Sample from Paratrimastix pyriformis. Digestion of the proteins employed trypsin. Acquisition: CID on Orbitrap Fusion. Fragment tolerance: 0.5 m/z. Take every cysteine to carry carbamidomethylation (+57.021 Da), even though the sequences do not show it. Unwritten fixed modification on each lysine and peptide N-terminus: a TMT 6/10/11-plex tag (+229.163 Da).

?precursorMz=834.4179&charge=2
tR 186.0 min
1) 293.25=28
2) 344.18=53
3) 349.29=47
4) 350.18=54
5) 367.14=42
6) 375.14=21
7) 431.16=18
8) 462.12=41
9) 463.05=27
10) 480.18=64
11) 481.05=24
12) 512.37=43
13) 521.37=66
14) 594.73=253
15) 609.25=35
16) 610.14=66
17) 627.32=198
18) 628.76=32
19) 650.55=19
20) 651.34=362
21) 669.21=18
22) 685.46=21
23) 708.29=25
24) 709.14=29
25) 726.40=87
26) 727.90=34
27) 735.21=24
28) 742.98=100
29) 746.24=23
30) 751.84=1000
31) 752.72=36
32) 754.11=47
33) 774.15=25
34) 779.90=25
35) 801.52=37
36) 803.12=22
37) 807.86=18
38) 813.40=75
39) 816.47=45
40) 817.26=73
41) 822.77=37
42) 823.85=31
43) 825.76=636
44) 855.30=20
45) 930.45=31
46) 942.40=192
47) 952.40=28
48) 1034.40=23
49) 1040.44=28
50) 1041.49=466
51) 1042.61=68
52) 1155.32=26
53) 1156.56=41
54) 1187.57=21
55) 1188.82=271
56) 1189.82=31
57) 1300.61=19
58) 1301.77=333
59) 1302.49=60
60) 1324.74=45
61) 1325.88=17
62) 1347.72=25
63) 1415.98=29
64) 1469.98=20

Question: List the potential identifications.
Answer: NPADWEVFLNSF
Assignment confidence: 99%

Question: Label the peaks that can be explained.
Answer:
344.18: b1
350.18: y3-NH3
367.14: y3
480.18: y4
481.05: y4 iso1
512.37: b3
627.32: y5 or b4
708.29: y6-H2O
726.40: y6
813.40: b5
825.76: p-H2O^2
942.40: b6
1041.49: y8
1042.61: y8 iso1
1156.56: y9
1301.77: b9
1324.74: y11
1325.88: y11 iso1

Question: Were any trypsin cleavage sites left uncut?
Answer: The peptide contains none.

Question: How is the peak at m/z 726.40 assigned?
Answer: Peak m/z 726.40 -> y6: the last 6 residues (VFLNSF), charge 1+.

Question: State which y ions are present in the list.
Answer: y3, y4, y6, y8, y9 and y11.